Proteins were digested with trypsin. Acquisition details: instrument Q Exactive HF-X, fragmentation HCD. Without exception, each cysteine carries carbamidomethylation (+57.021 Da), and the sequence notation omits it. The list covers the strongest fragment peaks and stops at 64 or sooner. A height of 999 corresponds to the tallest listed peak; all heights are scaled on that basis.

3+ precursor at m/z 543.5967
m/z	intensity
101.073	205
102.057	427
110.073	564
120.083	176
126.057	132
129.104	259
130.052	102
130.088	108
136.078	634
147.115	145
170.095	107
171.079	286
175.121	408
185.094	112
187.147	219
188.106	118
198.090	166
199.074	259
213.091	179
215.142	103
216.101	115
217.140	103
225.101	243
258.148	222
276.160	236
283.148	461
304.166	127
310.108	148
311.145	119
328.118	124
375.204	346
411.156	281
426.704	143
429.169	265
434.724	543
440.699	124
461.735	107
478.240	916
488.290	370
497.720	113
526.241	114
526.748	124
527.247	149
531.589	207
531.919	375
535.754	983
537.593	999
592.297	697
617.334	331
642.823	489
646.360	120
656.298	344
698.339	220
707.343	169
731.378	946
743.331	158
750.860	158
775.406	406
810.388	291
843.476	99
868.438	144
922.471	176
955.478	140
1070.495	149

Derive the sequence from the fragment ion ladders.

The 3+ precursor ion, m/z 543.5967, has neutral mass 1627.768 Da.

y series, read from the C-terminus, beginning at water plus a proton (19.018):
y1 175.121: +156.103 = R
y2 304.166: +129.045 = E
y3 375.204: +71.038 = A
y4 488.290: +113.086 = L/I
y5 617.334: +129.044 = E
y6 731.378: +114.044 = N
y7 868.438: +137.060 = H
y8 955.478: +87.040 = S
y9 1070.495: +115.017 = D
From the final y ion to the whole peptide (MH+): 558.28 = a gap, not read here

Combined: (558.28 Da)DSHNELAER. These steps give only the mass of each gap. Any L could be I.

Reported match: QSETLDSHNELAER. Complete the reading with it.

558.28 = QSETL (calculated 558.265)
Peptide mass: 1627.744 Da (calculated).

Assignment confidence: 99%
What each peak is: 101.07: a1+ | 102.06: imm(E) | 110.07: imm(H) | 175.12: y1+ | 187.15: TL-CO internal | 188.11: y3++ | 198.09: b2-H2O+ | 199.07: b2-NH3+ | 215.14: TL internal | 216.10: b2+ | 225.10: SH internal | 304.17: y2+ | 328.12: b3-NH3+ | 375.20: y3+ | 429.17: b4-NH3+ | 434.72: y7++ | 440.70: b8-H2O++ | 478.24: y8++ | 488.29: y4+ | 497.72: b9-H2O++ | 526.75: y9-H2O++ | 527.25: y9-H2O++ 13C | 535.75: y9++ | 537.59: prec-H2O+++ | 592.30: y10++ | 617.33: y5+ | 642.82: y11++ | 656.30: b6-H2O+ | 698.34: y12-H2O++ | 707.34: y12++ | 731.38: y6+ | 743.33: b7-H2O+ | 750.86: y13++ | 868.44: y7+ | 955.48: y8+ | 1070.50: y9+
Likely also present: YFEVRDEK [z=2] - 147.12: y1+ | 276.16: y2+ | 311.15: b2+ | 646.36: y5+ | 775.41: y6+ | 810.39: b6+ | 922.47: y7+